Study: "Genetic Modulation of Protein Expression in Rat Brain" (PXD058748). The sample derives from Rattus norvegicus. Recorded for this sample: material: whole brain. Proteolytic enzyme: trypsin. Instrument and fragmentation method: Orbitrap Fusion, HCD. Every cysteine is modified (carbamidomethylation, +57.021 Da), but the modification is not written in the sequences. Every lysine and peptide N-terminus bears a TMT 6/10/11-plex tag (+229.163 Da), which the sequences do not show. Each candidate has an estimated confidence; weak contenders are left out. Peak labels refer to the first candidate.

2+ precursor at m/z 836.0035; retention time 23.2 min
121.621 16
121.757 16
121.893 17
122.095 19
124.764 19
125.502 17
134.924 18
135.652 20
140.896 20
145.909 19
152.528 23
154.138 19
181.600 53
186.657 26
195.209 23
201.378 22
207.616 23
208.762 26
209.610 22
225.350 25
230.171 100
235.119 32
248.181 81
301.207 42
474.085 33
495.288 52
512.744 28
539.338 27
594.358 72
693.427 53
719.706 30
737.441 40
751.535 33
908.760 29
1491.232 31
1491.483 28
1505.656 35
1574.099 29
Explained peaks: 539.338 -> y2, 737.441 -> y4, 301.207 -> b1, 495.288 -> b3, 594.358 -> b4, 693.427 -> b5, 230.171 -> tag ion
Possible sequences:
  AHGVVIQPTYK, probability 99%
Elemental formula: C72[13C]8H129N17[15N]2O19 | Mass error: +0.2 ppm | Cleavages seen: 6 of 10 | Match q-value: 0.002 | Source protein: OX-2 membrane glycoprotein (Cd200, P04218) | Position in protein: 81-91